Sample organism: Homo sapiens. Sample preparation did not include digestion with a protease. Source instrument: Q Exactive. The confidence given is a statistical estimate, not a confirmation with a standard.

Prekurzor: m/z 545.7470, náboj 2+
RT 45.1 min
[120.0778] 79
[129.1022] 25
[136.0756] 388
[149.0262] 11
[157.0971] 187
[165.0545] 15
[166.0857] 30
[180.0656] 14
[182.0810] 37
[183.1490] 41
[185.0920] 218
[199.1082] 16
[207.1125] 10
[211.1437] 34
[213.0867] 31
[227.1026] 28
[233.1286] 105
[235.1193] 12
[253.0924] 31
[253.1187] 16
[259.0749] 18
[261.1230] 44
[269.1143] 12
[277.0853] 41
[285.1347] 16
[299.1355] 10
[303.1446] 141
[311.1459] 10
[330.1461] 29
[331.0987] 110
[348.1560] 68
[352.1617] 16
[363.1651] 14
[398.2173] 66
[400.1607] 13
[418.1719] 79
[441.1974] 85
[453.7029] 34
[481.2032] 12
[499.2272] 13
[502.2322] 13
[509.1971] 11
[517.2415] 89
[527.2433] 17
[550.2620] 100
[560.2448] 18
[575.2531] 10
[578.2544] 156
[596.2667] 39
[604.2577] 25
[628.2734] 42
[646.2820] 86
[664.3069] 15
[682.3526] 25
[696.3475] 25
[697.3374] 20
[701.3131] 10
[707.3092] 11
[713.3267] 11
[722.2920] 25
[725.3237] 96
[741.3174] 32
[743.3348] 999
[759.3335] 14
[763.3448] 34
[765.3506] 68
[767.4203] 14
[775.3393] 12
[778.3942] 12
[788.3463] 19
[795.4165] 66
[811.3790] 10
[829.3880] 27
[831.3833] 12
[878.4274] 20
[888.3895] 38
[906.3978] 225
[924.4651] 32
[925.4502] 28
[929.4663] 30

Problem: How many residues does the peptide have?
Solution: A total of 9 residues.

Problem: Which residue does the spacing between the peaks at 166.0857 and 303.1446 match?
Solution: Subtraction gives 137.0589, which matches the residue mass of histidine (H) (137.0589).

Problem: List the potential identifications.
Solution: SPYPEVDHF
Confidence: confident

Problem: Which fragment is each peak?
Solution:
mz,ion
743.3348,y6
136.0756,Imm-Y
906.3978,y7
185.0920,b2
157.0971,a2
578.2544,internal-PEVDH
303.1446,y2
233.1286,internal-PY-CO
725.3237,y6-H2O
517.2415,y4
646.2820,y5
441.1974,internal-PEVD
418.1719,y3
348.1560,b3
261.1230,internal-PY
628.2734,y5-H2O
888.3895,y7-H2O
453.7029,y7++
253.0924,internal-DH
166.0857,y1
330.1461,b3-H2O
227.1026,internal-PE
788.3463,b7
285.1347,y2-H2O
352.1617,internal-VDH
199.1082,internal-PE-CO
363.1651,y6-H2O++
499.2272,y4-H2O
400.1607,y3-H2O
502.2322,y8++
481.2032,internal-EVDH
701.3131,internal-PYPEVD

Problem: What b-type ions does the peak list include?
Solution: b2, b3 and b7.

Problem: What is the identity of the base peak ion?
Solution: The ion observed at m/z 743.3348 is y6. It represents the last 6 residues (PEVDHF), charge 1+.

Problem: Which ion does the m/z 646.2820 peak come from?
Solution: m/z 646.2820 is identified as y5, representing the last 5 residues (EVDHF), charge 1+.